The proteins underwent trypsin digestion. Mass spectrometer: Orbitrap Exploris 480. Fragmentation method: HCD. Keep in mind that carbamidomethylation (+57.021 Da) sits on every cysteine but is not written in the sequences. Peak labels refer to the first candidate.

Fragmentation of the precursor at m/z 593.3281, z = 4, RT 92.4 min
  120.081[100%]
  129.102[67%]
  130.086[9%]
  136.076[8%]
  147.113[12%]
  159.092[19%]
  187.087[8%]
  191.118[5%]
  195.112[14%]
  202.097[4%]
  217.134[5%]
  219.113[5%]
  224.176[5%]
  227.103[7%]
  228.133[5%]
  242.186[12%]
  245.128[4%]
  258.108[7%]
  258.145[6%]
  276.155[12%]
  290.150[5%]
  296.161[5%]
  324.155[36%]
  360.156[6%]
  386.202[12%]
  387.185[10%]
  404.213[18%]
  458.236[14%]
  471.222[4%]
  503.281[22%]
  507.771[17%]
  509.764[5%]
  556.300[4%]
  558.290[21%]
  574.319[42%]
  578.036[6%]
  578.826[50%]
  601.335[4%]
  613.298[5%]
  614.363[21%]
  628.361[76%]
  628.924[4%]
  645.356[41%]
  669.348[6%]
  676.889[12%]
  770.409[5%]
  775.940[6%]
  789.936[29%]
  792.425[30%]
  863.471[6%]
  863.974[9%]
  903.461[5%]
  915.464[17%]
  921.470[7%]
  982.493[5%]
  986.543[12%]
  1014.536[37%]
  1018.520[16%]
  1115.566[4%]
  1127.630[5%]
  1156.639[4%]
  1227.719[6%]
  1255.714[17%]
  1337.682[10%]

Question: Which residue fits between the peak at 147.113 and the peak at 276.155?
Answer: The peaks are 129.042 apart, matching glutamate (E) with residue mass 129.043.

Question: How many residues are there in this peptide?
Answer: 21 residues long.

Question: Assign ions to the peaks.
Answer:
mz,ion
147.113,y1
276.155,y2
404.213,y3
503.281,y4
574.319,y5
645.356,y6
792.425,y7
921.470,y8
1018.520,y9
509.764,y9^2+
1115.566,y10
558.290,y10^2+
242.186,b2
601.335,b5
1156.639,b10
578.826,b10^2+
1255.714,b11
628.361,b11^2+
676.889,b12^2+
789.936,b14^2+
863.471,b15^2+
129.102,y1-H2O
130.086,y1-NH3
258.145,y2-H2O
386.202,y3-H2O
387.185,y3-NH3
903.461,y8-H2O
224.176,b2-H2O
1227.719,a11
191.118,int FA-CO
195.112,int PP
217.134,int PF-CO
219.113,int FA
227.103,int PE
228.133,int QV
245.128,int PF
258.108,int QE
290.150,int FAA
324.155,int PPE
360.156,int PFD
471.222,int PPEF
613.298,int PPEFAA
120.081,imm F
863.974,b15^2+ M+1

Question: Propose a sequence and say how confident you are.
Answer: KLPFDALRSQVPPEFAAVQEK [firm, 99%]

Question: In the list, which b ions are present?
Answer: b2, b5, b10, b11, b12, b14 and b15.